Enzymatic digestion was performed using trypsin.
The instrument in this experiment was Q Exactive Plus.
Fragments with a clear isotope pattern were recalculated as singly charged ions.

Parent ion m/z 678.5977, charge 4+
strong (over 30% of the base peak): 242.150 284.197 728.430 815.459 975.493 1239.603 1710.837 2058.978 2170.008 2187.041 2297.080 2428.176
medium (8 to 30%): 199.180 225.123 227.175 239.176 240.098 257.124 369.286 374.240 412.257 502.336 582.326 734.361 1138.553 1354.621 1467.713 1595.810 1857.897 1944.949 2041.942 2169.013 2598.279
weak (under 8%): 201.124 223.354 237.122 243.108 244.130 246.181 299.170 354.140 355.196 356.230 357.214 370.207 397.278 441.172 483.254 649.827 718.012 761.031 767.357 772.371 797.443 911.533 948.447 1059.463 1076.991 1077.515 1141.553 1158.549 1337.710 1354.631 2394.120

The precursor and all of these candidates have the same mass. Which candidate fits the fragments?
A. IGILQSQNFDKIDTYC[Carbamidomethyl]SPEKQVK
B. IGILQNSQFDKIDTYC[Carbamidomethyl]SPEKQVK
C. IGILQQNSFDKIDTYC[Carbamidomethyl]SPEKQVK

Option C: IGILQQNSFDKIDTYC[Carbamidomethyl]SPEKQVK.

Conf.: 99%
Ion assignments: 199.180 (int(IL-CO)) | 227.175 (int(IL)) | 242.150 (int(LQ)) | 243.108 (int(QN)) | 244.130 (int(DK)) | 246.181 (y2) | 257.124 (int(QQ)) | 284.197 (b3) | 355.196 (int(PEK)) | 356.230 (y3-H2O) | 357.214 (y3-NH3) | 369.286 (a4) | 370.207 (int(LQQ)) | 374.240 (y3) | 397.278 (b4) | 412.257 (int(GILQ)) | 483.254 (int(PEKQ)) | 502.336 (y4) | 582.326 (int(PEKQV)) | 728.430 (y6) | 734.361 (y12^2) | 772.371 (y19^3) | 815.459 (y7) | 975.493 (y8) | 1138.553 (y9) | 1239.603 (y10) | 1354.631 (y11) | 1467.713 (y12) | 1595.810 (y13) | 1710.837 (y14) | 1857.897 (y15) | 1944.949 (y16) | 2041.942 (y17-NH3) | 2058.978 (y17) | 2169.013 (y18-H2O) | 2170.008 (y18-NH3) | 2187.041 (y18) | 2297.080 (y19-H2O) | 2428.176 (y20) | 2598.279 (y22)